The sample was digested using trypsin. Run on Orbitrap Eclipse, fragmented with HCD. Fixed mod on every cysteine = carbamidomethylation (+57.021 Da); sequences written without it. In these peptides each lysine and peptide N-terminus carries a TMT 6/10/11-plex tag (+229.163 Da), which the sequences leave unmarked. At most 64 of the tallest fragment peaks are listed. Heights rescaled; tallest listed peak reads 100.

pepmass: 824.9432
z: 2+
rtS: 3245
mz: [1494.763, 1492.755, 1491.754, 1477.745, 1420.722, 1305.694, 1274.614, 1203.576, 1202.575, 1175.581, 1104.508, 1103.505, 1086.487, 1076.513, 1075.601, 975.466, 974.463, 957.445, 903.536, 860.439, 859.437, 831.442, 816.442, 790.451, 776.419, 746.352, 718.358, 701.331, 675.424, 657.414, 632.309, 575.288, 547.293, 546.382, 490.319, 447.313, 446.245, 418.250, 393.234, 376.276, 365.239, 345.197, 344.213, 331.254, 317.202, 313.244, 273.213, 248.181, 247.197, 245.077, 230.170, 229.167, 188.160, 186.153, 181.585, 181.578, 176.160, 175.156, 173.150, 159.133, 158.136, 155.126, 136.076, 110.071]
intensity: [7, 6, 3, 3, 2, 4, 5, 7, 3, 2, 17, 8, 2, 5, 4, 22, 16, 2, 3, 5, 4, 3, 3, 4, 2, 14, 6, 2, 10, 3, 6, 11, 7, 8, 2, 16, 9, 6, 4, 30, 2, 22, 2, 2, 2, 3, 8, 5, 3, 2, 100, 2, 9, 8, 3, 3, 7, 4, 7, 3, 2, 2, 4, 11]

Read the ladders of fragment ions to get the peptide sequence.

The precursor ion (m/z 824.9432, charge 2+) has a neutral mass of 1647.872 Da.

The y series goes from the C-terminus, and its starting value is water plus a proton (19.018):
y1 376.276: +357.258 = K(+229.16)
y2 447.313: +71.037 = A
y3 546.382: +99.069 = V
y4 675.424: +129.042 = E
y5 790.451: +115.027 = D
y6 903.536: +113.085 = L/I
Difference between MH+ and the last y ion: 745.34 = a stretch of undetermined residues

b ions in order from the N-terminus, measured from a proton (1.007):
b1 345.197: +344.190 = D with the terminal +229.16
b2 446.245: +101.048 = T
b3 575.288: +129.043 = E
b4 632.309: +57.021 = G
b5 746.352: +114.043 = N
b6 859.437: +113.085 = L/I
b7 974.463: +115.026 = D
b8 1103.505: +129.042 = E
b9 1202.575: +99.070 = V
The gap from the last b ion to the whole peptide (MH+, less water) is 428.29, which corresponds to a gap that may be A + K(+229.16) (this step gives no order)

Peptide match DTEGNLDEVAK; calc. mass 1647.872 Da. Note that the steps do not separate L from I.

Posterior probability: 99%
Fragment ions: 230.17 is whole tag, 317.20 is a1, 345.20 is b1, 376.28 is y1, 418.25 is a2, 446.25 is b2, 447.31 is y2, 546.38 is y3, 547.29 is a3, 575.29 is b3, 632.31 is b4, 657.41 is y4-H2O, 675.42 is y4, 718.36 is a5, 746.35 is b5, 790.45 is y5, 831.44 is a6, 859.44 is b6, 903.54 is y6, 957.45 is b7-NH3, 974.46 is b7, 1086.49 is b8-NH3, 1103.51 is b8, 1202.58 is b9